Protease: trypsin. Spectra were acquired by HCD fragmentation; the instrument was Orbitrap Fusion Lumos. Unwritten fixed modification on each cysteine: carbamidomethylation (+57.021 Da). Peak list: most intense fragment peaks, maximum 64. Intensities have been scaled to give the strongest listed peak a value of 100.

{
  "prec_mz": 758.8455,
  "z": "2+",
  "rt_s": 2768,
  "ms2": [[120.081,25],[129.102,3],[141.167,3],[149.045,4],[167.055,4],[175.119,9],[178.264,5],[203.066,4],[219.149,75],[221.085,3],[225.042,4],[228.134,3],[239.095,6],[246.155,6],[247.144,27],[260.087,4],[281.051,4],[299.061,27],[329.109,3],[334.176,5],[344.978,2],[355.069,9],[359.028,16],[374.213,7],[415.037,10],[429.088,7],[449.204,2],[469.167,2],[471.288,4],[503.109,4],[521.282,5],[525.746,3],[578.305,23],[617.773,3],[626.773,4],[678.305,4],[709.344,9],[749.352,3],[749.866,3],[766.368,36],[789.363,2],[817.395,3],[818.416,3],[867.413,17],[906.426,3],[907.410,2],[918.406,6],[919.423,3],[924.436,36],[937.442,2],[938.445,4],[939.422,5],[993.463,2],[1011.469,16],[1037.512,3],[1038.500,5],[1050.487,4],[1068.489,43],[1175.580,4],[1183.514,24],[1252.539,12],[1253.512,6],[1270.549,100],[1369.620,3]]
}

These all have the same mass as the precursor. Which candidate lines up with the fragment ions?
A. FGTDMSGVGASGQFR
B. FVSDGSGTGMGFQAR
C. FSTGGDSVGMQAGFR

FVSDGSGTGMGFQAR (B).

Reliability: confident
Annotation:
y13 1270.55
a2 219.15
y11 1068.49
y9 924.44
y7 766.37
b2 247.14
imm. F 120.08
y12 1183.51
y5 578.31
y8 867.41
y10 1011.47
y13-H2O 1252.54
y1 175.12
y6 709.34
y3 374.21
y2 246.16
y4 521.28
b3 334.18
y13-H2O²⁺ 626.77
internal SD 203.07
y11-H2O 1050.49
internal SDG 260.09
y11-H2O²⁺ 525.75
y14 1369.62
y9-H2O 906.43
b4 449.20
y10-H2O 993.46
y9-NH3 907.41